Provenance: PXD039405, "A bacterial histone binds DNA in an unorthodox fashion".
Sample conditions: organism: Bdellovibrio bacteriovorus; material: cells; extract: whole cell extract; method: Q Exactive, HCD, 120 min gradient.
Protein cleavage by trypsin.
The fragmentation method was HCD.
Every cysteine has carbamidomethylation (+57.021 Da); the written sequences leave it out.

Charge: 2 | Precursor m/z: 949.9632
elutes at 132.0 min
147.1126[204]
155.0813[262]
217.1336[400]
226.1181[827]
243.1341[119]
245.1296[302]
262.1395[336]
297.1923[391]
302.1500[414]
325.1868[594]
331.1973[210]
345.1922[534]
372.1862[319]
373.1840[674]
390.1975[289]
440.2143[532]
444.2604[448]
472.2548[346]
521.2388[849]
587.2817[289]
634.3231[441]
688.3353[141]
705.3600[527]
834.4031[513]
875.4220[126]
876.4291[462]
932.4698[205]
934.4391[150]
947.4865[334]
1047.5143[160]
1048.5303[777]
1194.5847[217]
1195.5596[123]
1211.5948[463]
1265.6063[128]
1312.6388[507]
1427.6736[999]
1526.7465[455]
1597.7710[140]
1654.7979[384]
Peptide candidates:
1. FPGAVDTYTIEALMQDK | 99%
Modifications: none
Chemical formula: C85H131N19O28S
Theoretical neutral mass: 1897.9132 Da
Precursor error: -0.7 ppm
Explained intensity: 91%
Cleavages seen: 16 of 16
From protein: Proline--tRNA ligase (proS, Q6MIW2)
Position in protein: 216-232
Organism: Bdellovibrio bacteriovorus
Residues whose order the peaks leave open: none
Peak identities:
1427.6736 y12
521.2388 y4
226.1181 int PGA
1048.5303 y9
373.1840 b4
325.1868 int PGAV
345.1922 a4
440.2143 int PGAVD
705.3600 y6
834.4031 y7
1312.6388 y11
1211.5948 y10
876.4291 y16++
1526.7465 y13
444.2604 a5
634.3231 y5
302.1500 b3
217.1336 a2
1654.7979 y15
472.2548 b5
262.1395 y2
947.4865 y8
372.1862 y3-H2O
245.1296 b2
587.2817 b6
390.1975 y3
155.0813 int PG
147.1126 y1
1047.5143 b10-H2O
688.3353 b7
1597.7710 y14
1265.6063 b12
243.1341 int IE